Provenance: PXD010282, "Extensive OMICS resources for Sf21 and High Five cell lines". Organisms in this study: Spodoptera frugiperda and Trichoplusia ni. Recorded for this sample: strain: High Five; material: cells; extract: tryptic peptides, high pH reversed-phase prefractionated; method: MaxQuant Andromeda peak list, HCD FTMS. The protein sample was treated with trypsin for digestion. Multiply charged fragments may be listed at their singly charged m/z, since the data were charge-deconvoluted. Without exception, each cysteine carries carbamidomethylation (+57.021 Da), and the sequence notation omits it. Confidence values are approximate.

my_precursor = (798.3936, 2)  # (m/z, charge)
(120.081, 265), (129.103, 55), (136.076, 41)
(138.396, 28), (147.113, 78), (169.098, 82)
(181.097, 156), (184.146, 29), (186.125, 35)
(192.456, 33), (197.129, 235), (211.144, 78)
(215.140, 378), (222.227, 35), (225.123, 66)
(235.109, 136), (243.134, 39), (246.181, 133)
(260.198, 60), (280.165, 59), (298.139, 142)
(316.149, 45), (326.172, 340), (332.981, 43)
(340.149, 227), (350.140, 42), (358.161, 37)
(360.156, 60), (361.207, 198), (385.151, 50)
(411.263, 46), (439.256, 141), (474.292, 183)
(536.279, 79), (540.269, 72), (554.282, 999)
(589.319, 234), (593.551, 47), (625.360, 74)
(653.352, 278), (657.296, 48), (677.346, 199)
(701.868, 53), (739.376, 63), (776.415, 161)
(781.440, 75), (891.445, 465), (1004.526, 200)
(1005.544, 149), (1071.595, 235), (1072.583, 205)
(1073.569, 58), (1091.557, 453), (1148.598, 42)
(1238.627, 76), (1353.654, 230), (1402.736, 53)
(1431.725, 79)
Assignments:
* 147.113 = y1 +K
* 260.198 = y2 +L
* 677.346 = y6
* 776.415 = y7 +V
* 891.445 = y8 +D
* 1004.526 = y9 +L
* 1091.557 = y10 +S
* 1238.627 = y11 +F
* 1353.654 = y12 +D
* 243.134 = b2 +EI
* 358.161 = b3 +D
* 129.103 = y1-18
* 225.123 = b2-18
* 340.149 = b3-18
* 215.140 = a2
* 298.139 = int(SLD-18)
* 316.149 = int(SLD)
* 120.081 = imm. F
Best candidate: EIDFSLDVSQSDLK
Reliability: 0.99
Alternative assignments: none in contention
Modified residues: none
Molecular formula: C69H110N16O27
Matched intensity: 39%
Bonds covered: 9 of 13
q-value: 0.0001
From protein: Uncharacterized protein LOC113505135 (LOC113505135, A0A7E5WSA1)
Position in protein: 575-588